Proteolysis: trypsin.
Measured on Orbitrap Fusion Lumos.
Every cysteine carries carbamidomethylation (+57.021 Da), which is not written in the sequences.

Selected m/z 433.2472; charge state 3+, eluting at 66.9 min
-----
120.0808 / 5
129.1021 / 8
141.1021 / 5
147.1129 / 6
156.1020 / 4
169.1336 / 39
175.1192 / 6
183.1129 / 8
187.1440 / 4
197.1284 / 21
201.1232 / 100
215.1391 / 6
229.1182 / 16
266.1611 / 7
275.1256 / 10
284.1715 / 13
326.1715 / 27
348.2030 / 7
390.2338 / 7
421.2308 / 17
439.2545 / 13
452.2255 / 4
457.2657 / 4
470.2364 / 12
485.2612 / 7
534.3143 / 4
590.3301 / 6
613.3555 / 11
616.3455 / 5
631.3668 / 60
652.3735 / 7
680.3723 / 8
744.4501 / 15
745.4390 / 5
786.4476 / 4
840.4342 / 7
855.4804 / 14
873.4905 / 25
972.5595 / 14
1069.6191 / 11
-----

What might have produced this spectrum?
DLPVELPLHHK
Reliability: very high, 99%

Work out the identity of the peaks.
129.10 (y1-H2O), 147.11 (y1), 169.13 (PV-CO internal), 197.13 (PV internal), 201.12 (a2), 229.12 (b2), 266.16 (y2-H2O), 275.13 (HH internal), 284.17 (y2), 326.17 (b3), 348.20 (PLH internal), 421.23 (y3), 439.25 (LPVE internal), 485.26 (PLHH internal), 534.31 (y4), 631.37 (y5), 744.45 (y6), 855.48 (y7-H2O), 873.49 (y7), 972.56 (y8), 1069.62 (y9)

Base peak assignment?
m/z 201.1232: a2, the first 2 residues (DL), charge 1+, minus CO.

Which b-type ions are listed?
b2 and b3.

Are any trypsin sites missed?
There are none.